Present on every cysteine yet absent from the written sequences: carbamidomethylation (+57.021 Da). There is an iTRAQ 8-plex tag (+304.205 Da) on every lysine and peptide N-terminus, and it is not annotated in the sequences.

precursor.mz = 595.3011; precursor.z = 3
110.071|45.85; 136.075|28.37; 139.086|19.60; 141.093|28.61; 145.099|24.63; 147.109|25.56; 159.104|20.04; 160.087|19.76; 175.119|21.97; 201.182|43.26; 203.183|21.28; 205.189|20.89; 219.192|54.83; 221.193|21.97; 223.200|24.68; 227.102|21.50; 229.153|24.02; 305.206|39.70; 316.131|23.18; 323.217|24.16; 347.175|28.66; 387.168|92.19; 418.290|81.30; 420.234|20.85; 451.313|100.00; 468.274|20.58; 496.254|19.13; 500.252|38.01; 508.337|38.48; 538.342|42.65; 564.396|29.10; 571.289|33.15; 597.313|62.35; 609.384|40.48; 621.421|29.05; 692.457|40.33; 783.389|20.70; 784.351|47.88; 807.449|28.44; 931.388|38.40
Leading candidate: DFCGM[Oxidation]LMASK
Posterior probability: 98%
Modifications: oxidation on M5; Monoisotopic mass: 1782.8928 Da; Bond coverage: 6 of 9; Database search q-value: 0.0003; Protein: Sphingomyelin phosphodiesterase (C7M84_010763, A0A423T323); Protein's organism: Penaeus vannamei; Neutral mass: 1782.881 Da
Peaks accounted for:
* 451.313 = y1
* 538.342 = y2
* 609.384 = y3
* 420.234 = b1
* 784.351 = b4
* 931.388 = b5

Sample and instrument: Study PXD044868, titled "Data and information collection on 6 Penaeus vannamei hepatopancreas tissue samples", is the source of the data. The sample under study is from Penaeus vannamei. Sample details: material: hepatopancreas; treatment: white spot syndrome virus infection; time: 12 h post infection. Cleaved with trypsin. The data come from Q Exactive HF.